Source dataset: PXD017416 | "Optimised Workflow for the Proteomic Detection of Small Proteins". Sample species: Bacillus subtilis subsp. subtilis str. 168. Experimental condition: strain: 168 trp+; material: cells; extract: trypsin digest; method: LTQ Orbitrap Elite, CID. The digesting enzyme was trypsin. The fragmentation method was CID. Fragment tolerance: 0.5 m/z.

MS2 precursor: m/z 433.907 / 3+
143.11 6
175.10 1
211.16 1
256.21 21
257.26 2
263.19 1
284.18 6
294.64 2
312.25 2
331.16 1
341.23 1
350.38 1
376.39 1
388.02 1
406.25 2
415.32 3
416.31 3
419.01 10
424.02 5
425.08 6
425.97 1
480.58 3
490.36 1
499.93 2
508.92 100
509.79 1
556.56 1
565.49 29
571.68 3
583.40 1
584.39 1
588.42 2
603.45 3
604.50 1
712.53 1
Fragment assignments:
ion	m/z
y(8)^2+	508.92
y(9)^2+	565.49
a(2)	256.21
b(2)	284.18
a(1)	143.11
y(6)^2+	424.02
y(2)	312.25
y(8)-18^2+	499.93
y(4)	588.42
b(5)	583.40
Leading candidate: (+57.02)-ILGLEEYLHR [0.70]